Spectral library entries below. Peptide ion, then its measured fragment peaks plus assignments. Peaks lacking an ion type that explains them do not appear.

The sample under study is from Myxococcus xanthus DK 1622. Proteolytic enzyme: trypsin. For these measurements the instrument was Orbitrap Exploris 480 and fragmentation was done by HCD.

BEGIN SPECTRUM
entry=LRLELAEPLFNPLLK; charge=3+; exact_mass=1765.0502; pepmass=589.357
m/e	abundance	annotation
260.196	8	y2
413.247	7	b7 2+
461.776	5	b8 2+
470.336	17	y4
471.292	64	y8 2+
512.321	18	b4
584.378	14	y5
625.406	29	b5
668.449	11	a6
696.439	51	b6
731.444	57	y6
797.490	22	a7
825.483	100	b7
844.532	22	y7
941.584	47	y8
END SPECTRUM
ID confidence: 99%

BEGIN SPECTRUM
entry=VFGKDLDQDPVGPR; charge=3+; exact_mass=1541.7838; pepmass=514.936
m/e	abundance	annotation
255.144	12	y2-NH3
263.161	34	y5 2+
272.172	38	y2
329.194	33	y3
428.262	21	y4
525.315	100	y5
640.339	20	y6
648.833	20	y12 2+
722.367	16	y13 2+
722.872	20	y13 2+ isotope
768.403	11	y7
883.424	12	y8
1018.493	8	b9
1111.547	11	y10
END SPECTRUM
ID confidence: 99%

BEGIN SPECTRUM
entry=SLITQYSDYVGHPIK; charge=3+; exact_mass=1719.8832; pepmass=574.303
m/e	abundance	annotation
314.208	11	b3
357.250	72	y3
508.265	14	y9 2+
551.332	63	y5
589.794	27	y10 2+
644.820	22	y11-H2O 2+
645.316	56	y11-NH3 2+
650.397	35	y6
653.835	31	y11 2+
704.351	50	y12 2+
751.891	18	y13-H2O 2+
760.895	35	y13 2+
813.463	34	y7
928.496	33	y8
1015.518	66	y9
1178.584	100	y10
1289.627	10	y11-NH3
1306.626	12	y11
END SPECTRUM
ID confidence: 99%